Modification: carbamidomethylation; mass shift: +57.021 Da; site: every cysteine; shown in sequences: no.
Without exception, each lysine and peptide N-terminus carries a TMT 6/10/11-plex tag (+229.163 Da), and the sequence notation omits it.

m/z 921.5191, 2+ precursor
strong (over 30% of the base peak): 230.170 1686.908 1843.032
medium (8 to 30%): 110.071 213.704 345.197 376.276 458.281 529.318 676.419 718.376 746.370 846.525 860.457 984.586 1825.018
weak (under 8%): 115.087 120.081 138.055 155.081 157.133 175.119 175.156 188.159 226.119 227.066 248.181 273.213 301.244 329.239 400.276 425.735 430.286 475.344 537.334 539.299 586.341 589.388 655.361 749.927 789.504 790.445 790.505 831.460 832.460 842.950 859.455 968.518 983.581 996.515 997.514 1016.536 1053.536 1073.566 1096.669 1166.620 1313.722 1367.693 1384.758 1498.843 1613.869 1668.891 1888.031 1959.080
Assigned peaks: 376.276 (y1 +K) | 475.344 (y2 +V) | 589.388 (y3 +N) | 676.419 (y4 +S) | 789.504 (y5 +L) | 846.525 (y6 +G) | 983.581 (y7 +H) | 1096.669 (y8 +I) | 1313.722 (y10 +GC) | 1384.758 (y11 +A) | 345.197 (b1 +D) | 458.281 (b2 +L) | 529.318 (b3 +A) | 586.341 (b4 +G) | 746.370 (b5 +C) | 859.455 (b6 +I) | 996.515 (b7 +H) | 1053.536 (b8 +G) | 1166.620 (b9 +L) | 1367.693 (b11 +SN) | 430.286 (a2) | 718.376 (a5) | 831.460 (a6) | 968.518 (a7) | 110.071 (H immonium) | 230.170 (cleaved tag) | 832.460 (a6 M+1)
Leading candidate: DLAGCIHGLSNVK (0.99)
PTMs: only the fixed ones | Formula: C74[13C]8H138N20[15N]2O23S | Backbone bonds with an ion: 12 of 12 | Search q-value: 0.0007 | Protein: Isocitrate dehydrogenase [NADP], mitochondrial (IDH2, P48735) | Taxon: Homo sapiens | Observed mass: 1841.024 Da

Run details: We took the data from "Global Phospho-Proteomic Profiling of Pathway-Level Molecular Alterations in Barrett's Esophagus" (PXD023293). The sample is from Homo sapiens. Sample conditions: material: esophageal biopsy; multiplexed: Barrett's esophagus, paired adjacent normal and non-Barrett's control biopsies. For digestion, trypsin was used. MS/MS acquired on Q Exactive HF-X. Fragment m/z values are singly charged equivalents where a charge could be assigned, and as recorded otherwise.